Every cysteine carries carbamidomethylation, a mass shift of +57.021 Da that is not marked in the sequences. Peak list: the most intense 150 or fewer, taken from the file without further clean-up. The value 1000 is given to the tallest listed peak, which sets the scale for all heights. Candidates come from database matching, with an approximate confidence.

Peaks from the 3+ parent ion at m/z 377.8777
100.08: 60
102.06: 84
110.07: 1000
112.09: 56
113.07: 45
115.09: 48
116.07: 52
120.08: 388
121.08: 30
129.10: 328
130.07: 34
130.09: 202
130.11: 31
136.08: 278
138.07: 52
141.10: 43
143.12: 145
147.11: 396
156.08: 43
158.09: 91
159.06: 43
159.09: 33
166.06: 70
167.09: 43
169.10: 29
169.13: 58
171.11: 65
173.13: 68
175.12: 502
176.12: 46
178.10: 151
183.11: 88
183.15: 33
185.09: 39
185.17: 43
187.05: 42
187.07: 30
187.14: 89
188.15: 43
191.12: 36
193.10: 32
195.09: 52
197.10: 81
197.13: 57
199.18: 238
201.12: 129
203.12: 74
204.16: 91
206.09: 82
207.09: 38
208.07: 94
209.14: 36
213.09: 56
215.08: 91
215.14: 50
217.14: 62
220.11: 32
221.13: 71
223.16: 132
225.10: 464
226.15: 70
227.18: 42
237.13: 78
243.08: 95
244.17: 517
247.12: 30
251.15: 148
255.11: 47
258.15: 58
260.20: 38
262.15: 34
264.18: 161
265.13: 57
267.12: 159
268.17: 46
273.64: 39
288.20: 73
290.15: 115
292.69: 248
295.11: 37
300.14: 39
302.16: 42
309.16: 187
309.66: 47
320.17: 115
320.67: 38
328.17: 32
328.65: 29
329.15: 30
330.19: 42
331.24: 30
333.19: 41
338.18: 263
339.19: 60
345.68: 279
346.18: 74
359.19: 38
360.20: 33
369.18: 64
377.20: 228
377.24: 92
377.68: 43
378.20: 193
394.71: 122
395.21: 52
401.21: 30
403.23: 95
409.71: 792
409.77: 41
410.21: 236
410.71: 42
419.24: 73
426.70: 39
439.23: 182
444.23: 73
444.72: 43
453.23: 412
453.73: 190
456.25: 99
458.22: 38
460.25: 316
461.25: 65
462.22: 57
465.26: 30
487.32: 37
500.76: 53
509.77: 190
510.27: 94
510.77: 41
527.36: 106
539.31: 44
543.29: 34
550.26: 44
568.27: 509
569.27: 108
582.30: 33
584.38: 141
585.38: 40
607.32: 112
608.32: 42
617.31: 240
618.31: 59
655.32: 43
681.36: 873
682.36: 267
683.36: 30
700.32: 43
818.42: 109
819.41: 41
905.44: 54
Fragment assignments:
175.12	y1+
338.18	y2+
439.23	y3+
568.27	y4+
681.36	y5+
818.42	y6+
409.71	y6++
453.23	y7++
509.77	y8++
227.18	b2+
158.09	y1-NH3+
320.17	y2-H2O+
550.26	y4-H2O+
444.23	y7-H2O++
500.76	y8-H2O++
199.18	a2+
102.06	immonium E
110.07	immonium H
112.09	immonium R-NH3
136.08	immonium Y
176.12	y1+ 13C
339.19	y2+ 13C
410.21	y6++ 13C
410.71	y6++ 13C2
453.73	y7++ 13C
510.27	y8++ 13C
510.77	y8++ 13C2
682.36	y5+ 13C
819.41	y6+ 13C
Proposed sequence: ILSHLETYR (firm, 99%)
Molecular formula: C51H82N14O15 | Precursor mass error: +2.5 ppm | Matched intensity: 40% | Bonds covered: 8 of 8 | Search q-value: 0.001 | From protein: Cytochrome c oxidase subunit 8A, mitochondrial (COX8A, P10176) | Position in protein: 58-66 | Protein's organism: Homo sapiens | Specificity: one end was not made by the enzyme | Stretches of unproven order: none

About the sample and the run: Derived from Homo sapiens. The sample: run type: pooled QC; method: Q Exactive HF-X, label-free data-dependent acquisition, unfractionated. Proteins were digested with trypsin. Method used for fragmentation: HCD.